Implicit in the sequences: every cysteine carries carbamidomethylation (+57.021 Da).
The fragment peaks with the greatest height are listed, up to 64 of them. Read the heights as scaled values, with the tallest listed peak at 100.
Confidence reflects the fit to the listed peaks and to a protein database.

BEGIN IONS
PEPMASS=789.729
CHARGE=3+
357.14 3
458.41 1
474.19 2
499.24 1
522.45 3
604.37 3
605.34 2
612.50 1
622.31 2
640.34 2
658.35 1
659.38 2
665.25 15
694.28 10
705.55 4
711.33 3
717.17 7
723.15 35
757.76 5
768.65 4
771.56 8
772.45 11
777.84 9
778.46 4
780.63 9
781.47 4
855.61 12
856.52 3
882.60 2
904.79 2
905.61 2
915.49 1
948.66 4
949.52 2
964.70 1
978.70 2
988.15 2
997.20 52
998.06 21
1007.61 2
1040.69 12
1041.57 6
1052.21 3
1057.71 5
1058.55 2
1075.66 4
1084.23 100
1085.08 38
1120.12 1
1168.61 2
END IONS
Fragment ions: 604.37 is y5, 522.45 is y9 2+, 768.65 is y13 2+, 855.61 is y15 2+, 948.66 is y17 2+, 997.20 is y18 2+, 665.25 is y18 3+, 1040.69 is y19 2+, 694.28 is y19 3+, 1084.23 is y20 2+, 723.15 is y20 3+, 988.15 is y18-H2O 2+, 357.14 is b4-H2O
Potential peptides: {"SISSPSVSSETM(ox)DKPVDLSTRK": "highly likely"}
Calculated monoisotopic mass: 2366.1635 Da
Intensity explained: 59%
Bond coverage: 8 of 21
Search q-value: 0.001
From protein: E3 SUMO-protein ligase RanBP2 (RANBP2, P49792)

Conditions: Origin (species): Homo sapiens. The sample: strain: 293T; material: cell lysate; extract: streptavidin affinity purification. Proteolysis: trypsin. Instrument | LTQ Orbitrap Velos. Fragment masses are of low resolution, good to about 0.5 m/z.